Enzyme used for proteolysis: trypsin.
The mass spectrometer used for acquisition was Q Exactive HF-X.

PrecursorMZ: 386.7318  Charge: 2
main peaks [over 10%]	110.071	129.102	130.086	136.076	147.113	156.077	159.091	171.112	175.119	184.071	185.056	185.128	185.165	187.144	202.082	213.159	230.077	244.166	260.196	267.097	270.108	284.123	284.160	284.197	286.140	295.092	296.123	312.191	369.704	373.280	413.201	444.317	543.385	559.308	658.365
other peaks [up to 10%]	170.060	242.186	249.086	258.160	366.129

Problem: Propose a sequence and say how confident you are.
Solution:
* NDVALLK | near certain, 99%

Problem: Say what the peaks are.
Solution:
147.113,y_1 +K
260.196,y_2 +L
373.280,y_3 +L
444.317,y_4 +A
543.385,y_5 +V
230.077,b_2 +ND
129.102,y_1-H2O
130.086,y_1-NH3
242.186,y_2-H2O
202.082,a_2
284.197,VAL internal
286.140,DVA internal

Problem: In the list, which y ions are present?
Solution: y1, y2, y3, y4 and y5.

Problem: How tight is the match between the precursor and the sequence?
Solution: m/z (calc) = 386.7318; error = 0.0 ppm.

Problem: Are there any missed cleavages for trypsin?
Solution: None.